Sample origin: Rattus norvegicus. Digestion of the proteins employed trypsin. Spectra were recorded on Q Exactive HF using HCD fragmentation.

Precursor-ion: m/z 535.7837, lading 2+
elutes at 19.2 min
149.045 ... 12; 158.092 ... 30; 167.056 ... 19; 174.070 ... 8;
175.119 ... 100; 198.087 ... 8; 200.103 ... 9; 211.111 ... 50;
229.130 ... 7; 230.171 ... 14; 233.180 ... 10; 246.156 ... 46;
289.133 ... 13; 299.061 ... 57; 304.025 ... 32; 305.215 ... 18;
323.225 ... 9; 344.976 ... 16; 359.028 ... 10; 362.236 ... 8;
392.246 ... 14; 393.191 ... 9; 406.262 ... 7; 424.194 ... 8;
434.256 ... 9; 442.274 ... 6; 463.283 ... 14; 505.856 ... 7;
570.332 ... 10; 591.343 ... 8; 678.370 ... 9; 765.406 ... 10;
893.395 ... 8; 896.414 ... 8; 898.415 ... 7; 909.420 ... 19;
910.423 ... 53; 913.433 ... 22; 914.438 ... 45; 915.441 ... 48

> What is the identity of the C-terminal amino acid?
Arginine, symbol R.

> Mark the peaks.
158.09: y1-NH3
175.12: y1
289.13: y2-NH3
305.22: whole tag
392.25: b1
393.19: y3
463.28: b2
591.34: b3
678.37: b4
765.41: b5

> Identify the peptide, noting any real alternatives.
1. (tmtpro)-SAQSSMR 99%

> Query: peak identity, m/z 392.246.
The ion b1 gives the peak at m/z 392.246; it corresponds to the first residue (S), charge 1+.

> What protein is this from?
Transforming growth factor-beta-induced protein ig-h3 (Tgfbi, D4A8G5), residues 663 to 669.